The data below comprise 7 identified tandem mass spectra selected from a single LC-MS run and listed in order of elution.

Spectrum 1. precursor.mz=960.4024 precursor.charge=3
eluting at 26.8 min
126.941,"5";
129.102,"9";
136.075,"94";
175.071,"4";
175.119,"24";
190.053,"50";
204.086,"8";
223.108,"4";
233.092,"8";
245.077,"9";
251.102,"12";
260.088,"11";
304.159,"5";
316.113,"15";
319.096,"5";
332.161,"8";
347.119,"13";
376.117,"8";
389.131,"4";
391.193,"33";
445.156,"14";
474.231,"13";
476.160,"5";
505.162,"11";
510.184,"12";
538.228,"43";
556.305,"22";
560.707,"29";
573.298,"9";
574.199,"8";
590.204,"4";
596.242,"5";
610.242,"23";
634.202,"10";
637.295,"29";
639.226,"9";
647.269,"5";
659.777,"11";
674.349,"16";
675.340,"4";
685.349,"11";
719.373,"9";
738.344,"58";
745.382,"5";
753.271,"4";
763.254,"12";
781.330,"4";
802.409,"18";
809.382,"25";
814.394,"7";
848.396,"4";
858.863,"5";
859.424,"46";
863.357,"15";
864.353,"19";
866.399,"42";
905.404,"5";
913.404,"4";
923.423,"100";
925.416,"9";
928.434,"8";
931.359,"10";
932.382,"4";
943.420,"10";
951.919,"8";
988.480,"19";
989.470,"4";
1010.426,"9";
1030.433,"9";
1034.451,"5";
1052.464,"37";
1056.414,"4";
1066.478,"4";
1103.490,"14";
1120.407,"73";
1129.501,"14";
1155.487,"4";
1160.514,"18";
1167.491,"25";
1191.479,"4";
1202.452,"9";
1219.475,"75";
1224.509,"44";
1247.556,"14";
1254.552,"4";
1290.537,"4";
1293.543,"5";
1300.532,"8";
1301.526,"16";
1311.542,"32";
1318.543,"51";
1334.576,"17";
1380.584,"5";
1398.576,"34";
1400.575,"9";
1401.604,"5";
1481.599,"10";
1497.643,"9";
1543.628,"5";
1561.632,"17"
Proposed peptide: [Acetyl]-M[Oxidation]EGEEEKNDVVYSSGDEGGATVM[Oxidation]SER (confidence 99%)
Elemental formula: C114H179N31O52S2
Monoisotopic mass: 2878.1757 Da
Precursor error: +3.4 ppm
Fragment assignments:
136.075 → imm. Y
175.071 → int. SS
175.119 → y(1)
190.053 → b(1)
223.108 → int. YS-28
233.092 → int. YS-18
245.077 → int. DE
251.102 → int. YS
260.088 → int. SGD
304.159 → y(2)
316.113 → int. EGE
319.096 → b(2)
347.119 → int. SSGD
376.117 → b(3)
389.131 → int. SGDE
391.193 → y(3)
445.156 → int. EGEE
474.231 → y(4)-64
505.162 → b(4)
538.228 → y(4)
560.707 → b(9)^2
573.298 → y(5)-64
610.242 → b(10)^2
634.202 → b(5)
637.295 → y(5)
647.269 → y(13)-18^2
659.777 → b(11)^2
674.349 → y(6)-64
738.344 → y(6)
745.382 → y(7)-64
781.330 → y(15)^2
802.409 → y(8)-64
809.382 → y(7)
848.396 → y(8)-18
859.424 → y(9)-64
866.399 → y(8)
905.404 → y(9)-18
923.423 → y(9)
1034.451 → y(10)-18
1052.464 → y(10)
1056.414 → b(9)-64
1103.490 → y(11)-64
1120.407 → b(9)
1160.514 → y(12)-64
1167.491 → y(11)
1191.479 → a(10)
1202.452 → b(10)-17
1219.475 → b(10)
1224.509 → y(12)
1254.552 → b(11)-64
1293.543 → y(13)-18
1300.532 → b(11)-18
1301.526 → b(11)-17
1311.542 → y(13)
1318.543 → b(11)
1334.576 → y(14)-64
1398.576 → y(14)
1481.599 → b(12)
1497.643 → y(15)-64
1543.628 → y(15)-18
1561.632 → y(15)

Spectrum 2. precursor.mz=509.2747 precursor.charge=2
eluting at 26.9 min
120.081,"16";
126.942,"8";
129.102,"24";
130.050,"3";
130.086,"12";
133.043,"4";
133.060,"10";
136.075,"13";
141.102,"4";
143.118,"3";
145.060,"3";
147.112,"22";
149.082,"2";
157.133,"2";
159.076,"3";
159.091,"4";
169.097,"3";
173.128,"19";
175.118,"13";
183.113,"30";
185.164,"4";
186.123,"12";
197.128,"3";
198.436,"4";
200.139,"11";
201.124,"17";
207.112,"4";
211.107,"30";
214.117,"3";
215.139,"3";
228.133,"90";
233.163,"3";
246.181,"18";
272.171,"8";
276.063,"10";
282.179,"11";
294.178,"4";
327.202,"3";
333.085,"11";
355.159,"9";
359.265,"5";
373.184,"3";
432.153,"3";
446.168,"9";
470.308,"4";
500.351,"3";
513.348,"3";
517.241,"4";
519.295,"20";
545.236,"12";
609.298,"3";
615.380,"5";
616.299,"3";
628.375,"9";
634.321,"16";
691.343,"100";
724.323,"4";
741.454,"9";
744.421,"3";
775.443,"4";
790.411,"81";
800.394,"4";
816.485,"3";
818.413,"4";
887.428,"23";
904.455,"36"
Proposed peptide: LNVGDC[Carbamidomethyl]IVK (confidence 99%)
Elemental formula: C43H76N12O14S
Monoisotopic mass: 1016.5325 Da
Precursor error: +2.3 ppm
Fragment assignments:
129.102 → y(1)-18
130.086 → y(1)-17
133.043 → imm. C(cam)
147.112 → y(1)
186.123 → int. NV-28
200.139 → a(2)
211.107 → b(2)-17
214.117 → int. NV
228.133 → b(2)
246.181 → y(2)
276.063 → int. DC[Carbamidomethyl]
327.202 → b(3)
333.085 → int. GDC[Carbamidomethyl]
359.265 → y(3)
432.153 → int. VGDC[Carbamidomethyl]
446.168 → int. GDC[Carbamidomethyl]I
519.295 → y(4)
634.321 → y(5)
691.343 → y(6)
790.411 → y(7)
887.428 → y(8)-17
904.455 → y(8)

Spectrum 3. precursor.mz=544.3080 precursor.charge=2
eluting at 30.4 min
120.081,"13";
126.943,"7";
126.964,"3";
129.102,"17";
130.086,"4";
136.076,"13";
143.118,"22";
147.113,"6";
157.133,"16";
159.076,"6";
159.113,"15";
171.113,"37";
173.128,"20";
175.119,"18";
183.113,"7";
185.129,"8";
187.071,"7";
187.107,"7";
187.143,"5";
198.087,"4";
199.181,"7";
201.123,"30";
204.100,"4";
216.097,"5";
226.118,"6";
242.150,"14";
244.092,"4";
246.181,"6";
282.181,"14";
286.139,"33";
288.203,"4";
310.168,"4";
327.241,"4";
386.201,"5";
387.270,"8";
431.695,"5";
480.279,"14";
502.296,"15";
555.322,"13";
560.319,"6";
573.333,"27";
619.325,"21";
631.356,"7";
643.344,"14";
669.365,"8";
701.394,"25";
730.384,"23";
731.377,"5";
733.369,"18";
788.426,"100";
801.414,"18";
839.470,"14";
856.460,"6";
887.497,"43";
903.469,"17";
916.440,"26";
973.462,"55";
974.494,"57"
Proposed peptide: LSVSQADVLR (confidence 99%)
Elemental formula: C46H82N14O16
Monoisotopic mass: 1086.6033 Da
Precursor error: -1.7 ppm
Fragment assignments:
173.128 → a(2)
175.119 → y(1)
183.113 → b(2)-18
201.123 → b(2)
282.181 → b(3)-18
286.139 → int. ADV
288.203 → y(2)
386.201 → y(7)-17^2
387.270 → y(3)
502.296 → y(4)
555.322 → y(5)-18
573.333 → y(5)
701.394 → y(6)
788.426 → y(7)
887.497 → y(8)

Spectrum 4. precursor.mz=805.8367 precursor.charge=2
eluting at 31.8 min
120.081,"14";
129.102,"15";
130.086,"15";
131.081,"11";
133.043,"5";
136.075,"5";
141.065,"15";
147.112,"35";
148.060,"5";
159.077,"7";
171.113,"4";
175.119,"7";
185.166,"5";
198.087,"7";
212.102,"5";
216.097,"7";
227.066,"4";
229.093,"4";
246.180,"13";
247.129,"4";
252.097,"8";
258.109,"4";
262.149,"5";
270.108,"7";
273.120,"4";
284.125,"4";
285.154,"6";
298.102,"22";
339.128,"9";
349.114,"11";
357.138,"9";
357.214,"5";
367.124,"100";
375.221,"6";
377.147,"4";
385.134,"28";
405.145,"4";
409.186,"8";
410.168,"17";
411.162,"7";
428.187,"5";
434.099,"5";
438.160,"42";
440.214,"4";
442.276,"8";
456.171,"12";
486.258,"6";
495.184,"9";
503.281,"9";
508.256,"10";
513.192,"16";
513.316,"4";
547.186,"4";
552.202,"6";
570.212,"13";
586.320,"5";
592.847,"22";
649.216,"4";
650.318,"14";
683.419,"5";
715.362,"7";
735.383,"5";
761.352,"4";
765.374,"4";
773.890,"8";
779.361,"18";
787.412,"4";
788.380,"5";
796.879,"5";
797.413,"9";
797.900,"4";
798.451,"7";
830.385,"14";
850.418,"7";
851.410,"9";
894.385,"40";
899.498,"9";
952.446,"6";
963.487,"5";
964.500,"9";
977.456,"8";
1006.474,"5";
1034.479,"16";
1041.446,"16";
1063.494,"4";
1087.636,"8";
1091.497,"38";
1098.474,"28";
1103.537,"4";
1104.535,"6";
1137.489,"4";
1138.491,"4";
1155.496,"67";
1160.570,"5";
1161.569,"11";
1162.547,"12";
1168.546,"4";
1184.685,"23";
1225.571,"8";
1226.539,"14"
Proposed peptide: [Gln->pyro-Glu]-QDASAGGFDEM[Oxidation]QEVK (confidence 99%)
Elemental formula: C66H99N17O28S
Monoisotopic mass: 1609.6566 Da
Precursor error: +1.4 ppm
Fragment assignments:
120.081 → imm. F
129.102 → y(1)-18
130.086 → y(1)-17
131.081 → int. AS-28
141.065 → int. AS-18
147.112 → y(1)
159.077 → int. AS
198.087 → int. SAG-18
216.097 → int. SAG
227.066 → b(2)
246.180 → y(2)
258.109 → int. QE
270.108 → a(3)
273.120 → int. SAGG
298.102 → b(3)
357.138 → a(4)
357.214 → y(3)-18
367.124 → b(4)-18
375.221 → y(3)
377.147 → int. GGFD
385.134 → b(4)
405.145 → int. EM[Oxidation]Q
438.160 → b(5)-18
456.171 → b(5)
486.258 → y(4)-17
495.184 → b(6)-18
503.281 → y(4)
513.192 → b(6)
552.202 → b(7)-18
570.212 → b(7)
586.320 → y(5)-64
650.318 → y(5)
715.362 → y(6)-64
761.352 → y(6)-18
779.361 → y(6)
830.385 → y(7)-64
894.385 → y(7)
977.456 → y(8)-64
1034.479 → y(9)-64
1041.446 → y(8)
1091.497 → y(10)-64
1098.474 → y(9)
1137.489 → y(10)-18
1138.491 → y(10)-18+i
1155.496 → y(10)
1226.539 → y(11)
Likely interfering peptide: IGNTGGM[Oxidation]LDNIVM[Oxidation]SR (2+, m/z 805.39): b(2) 171.113, y(1) 175.119, y(2) 262.149, b(3) 285.154, y(3) 409.186, y(4) 508.256, y(6) 735.383, y(8) 963.487

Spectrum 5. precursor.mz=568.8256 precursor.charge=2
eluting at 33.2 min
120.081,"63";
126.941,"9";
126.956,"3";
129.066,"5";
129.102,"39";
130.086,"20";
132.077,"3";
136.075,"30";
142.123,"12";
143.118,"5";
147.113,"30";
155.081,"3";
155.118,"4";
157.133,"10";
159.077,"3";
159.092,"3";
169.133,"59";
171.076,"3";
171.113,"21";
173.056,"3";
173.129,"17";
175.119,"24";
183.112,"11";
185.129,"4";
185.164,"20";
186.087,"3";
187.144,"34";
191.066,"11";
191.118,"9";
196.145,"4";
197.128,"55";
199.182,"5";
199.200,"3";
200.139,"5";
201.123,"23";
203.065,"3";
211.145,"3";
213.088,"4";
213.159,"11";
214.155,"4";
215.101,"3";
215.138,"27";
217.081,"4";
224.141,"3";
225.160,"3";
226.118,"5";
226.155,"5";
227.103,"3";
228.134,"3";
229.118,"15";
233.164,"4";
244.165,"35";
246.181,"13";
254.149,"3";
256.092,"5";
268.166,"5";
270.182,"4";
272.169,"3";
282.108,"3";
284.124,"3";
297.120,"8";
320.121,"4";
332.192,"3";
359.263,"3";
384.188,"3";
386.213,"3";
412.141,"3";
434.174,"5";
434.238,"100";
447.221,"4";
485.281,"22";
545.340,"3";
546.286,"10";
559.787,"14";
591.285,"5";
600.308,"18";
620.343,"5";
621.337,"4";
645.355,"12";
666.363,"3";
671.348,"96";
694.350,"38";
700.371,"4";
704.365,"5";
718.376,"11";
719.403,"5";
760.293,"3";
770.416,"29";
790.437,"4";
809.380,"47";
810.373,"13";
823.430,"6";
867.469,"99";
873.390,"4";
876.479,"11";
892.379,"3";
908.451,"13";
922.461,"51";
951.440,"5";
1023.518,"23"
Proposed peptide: LGVPVADVNPR (confidence 99%)
Elemental formula: C50H85N15O15
Monoisotopic mass: 1135.6350 Da
Precursor error: +1.5 ppm
Fragment assignments:
143.118 → a(2)
171.113 → b(2)
175.119 → y(1)
254.149 → int. GVP
268.166 → int. PVA
270.182 → b(3)
272.169 → y(2)
386.213 → y(3)
434.238 → y(8)^2
485.281 → y(4)
600.308 → y(5)
671.348 → y(6)
770.416 → y(7)
867.469 → y(8)

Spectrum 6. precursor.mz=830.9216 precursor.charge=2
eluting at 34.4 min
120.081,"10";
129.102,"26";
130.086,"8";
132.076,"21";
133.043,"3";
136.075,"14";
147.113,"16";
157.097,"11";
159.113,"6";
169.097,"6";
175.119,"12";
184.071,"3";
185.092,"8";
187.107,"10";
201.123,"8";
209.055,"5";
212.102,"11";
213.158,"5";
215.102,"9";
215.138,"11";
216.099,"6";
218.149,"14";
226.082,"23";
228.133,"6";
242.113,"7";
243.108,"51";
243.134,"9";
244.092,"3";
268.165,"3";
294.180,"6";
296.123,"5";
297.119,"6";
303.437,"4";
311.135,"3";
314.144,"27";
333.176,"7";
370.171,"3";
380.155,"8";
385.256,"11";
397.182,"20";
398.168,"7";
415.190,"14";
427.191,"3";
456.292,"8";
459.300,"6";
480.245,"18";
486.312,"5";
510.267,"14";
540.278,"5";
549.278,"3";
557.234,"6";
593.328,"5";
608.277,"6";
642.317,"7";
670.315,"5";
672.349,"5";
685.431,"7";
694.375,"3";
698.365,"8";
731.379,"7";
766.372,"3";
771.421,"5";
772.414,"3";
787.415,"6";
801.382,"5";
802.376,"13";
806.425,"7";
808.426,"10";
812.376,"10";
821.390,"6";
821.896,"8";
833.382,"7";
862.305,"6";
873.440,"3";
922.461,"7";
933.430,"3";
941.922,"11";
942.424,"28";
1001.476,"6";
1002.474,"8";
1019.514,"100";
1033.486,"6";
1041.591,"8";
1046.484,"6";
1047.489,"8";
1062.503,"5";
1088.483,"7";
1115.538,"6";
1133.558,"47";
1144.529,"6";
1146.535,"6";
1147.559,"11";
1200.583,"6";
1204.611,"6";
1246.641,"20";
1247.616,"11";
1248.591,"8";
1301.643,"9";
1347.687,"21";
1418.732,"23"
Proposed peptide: NQATLNPNNTIFDAK (confidence 99%)
Elemental formula: C71H113N21O25
Monoisotopic mass: 1659.8216 Da
Precursor error: +4.2 ppm
Fragment assignments:
120.081 → imm. F
129.102 → y(1)-18
130.086 → y(1)-17
147.113 → y(1)
201.123 → y(2)-17
212.102 → int. NP
215.138 → int. TL
216.099 → int. NT
218.149 → y(2)
226.082 → b(2)-17
228.133 → int. LN
243.108 → b(2)
297.119 → b(3)-17
314.144 → b(3)
333.176 → y(3)
397.182 → b(4)-18
398.168 → b(4)-17
415.190 → b(4)
427.191 → int. PNNT
480.245 → y(4)
540.278 → int. PNNTI
593.328 → y(5)
642.317 → b(6)
694.375 → y(6)
808.426 → y(7)
922.461 → y(8)
1019.514 → y(9)
1115.538 → y(10)-18
1133.558 → y(10)
1246.641 → y(11)
1347.687 → y(12)
1418.732 → y(13)

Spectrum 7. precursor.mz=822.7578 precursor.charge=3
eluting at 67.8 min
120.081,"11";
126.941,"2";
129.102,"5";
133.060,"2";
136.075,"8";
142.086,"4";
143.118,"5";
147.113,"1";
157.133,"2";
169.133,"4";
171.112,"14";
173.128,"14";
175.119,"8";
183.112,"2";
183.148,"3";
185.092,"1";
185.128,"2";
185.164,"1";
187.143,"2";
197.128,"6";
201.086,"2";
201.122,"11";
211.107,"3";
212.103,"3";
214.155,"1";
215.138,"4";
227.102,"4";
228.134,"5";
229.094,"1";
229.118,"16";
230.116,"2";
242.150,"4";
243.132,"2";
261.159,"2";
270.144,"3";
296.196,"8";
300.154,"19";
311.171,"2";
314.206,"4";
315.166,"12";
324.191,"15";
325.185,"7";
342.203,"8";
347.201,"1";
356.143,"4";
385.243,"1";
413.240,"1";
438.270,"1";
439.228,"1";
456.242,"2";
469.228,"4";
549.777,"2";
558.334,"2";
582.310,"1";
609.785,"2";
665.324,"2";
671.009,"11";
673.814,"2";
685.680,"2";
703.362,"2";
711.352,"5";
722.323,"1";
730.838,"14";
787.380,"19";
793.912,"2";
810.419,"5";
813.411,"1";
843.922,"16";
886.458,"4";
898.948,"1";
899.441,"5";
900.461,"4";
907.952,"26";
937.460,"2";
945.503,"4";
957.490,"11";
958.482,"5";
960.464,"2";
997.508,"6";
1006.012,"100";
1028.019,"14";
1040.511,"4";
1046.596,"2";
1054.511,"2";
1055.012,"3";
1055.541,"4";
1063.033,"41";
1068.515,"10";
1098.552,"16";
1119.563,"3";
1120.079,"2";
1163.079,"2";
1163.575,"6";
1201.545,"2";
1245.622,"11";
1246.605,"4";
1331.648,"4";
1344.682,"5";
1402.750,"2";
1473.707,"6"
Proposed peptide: [Acetyl]-VSLNPVQILNQGAEEERAETAR (confidence 99%)
Elemental formula: C103H172N32O38
Monoisotopic mass: 2465.2510 Da
Precursor error: +0.2 ppm
Fragment assignments:
142.086 → b(1)
169.133 → int. PV-28
175.119 → y(1)
197.128 → int. PV
201.086 → int. AE
201.122 → a(2)
211.107 → b(2)-18
212.103 → int. NP
214.155 → int. QI-28
228.134 → int. LN
229.118 → b(2)
230.116 → y(4)-17^2
242.150 → int. QI
311.171 → int. NPV
314.206 → a(3)
315.166 → int. SLN
324.191 → b(3)-18
325.185 → int. LNP
342.203 → b(3)
347.201 → y(3)
438.270 → int. PVQI
439.228 → int. NPVQ
456.242 → b(4)
609.785 → y(11)^2
673.814 → y(12)^2
722.323 → y(13)-17^2
730.838 → y(13)^2
787.380 → y(14)^2
843.922 → y(15)^2
898.948 → y(16)-18^2
899.441 → y(16)-17^2
907.952 → y(16)^2
957.490 → y(17)^2
997.508 → y(18)-17^2
1006.012 → y(18)^2
1054.511 → y(19)-17^2
1055.012 → y(19)-17^2+i
1063.033 → y(19)^2
1119.563 → y(20)^2
1163.079 → y(21)^2
1201.545 → y(11)-17

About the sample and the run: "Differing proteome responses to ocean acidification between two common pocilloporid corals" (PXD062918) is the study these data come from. Material from Stylophora pistillata was analysed. The study asks how two pocilloporid corals, Stylophora pistillata and Pocillopora damicornis, adjust their proteomes to ocean acidification. Colonies were kept for about two months in seawater at control (~480 ppm), moderate (~940 ppm) or high (~2800 ppm) pCO2, and whole-body tissue was analysed by label-free quantitative proteomics with three or more replicates per species and treatment. Digestion: trypsin. Fragmentation type: HCD.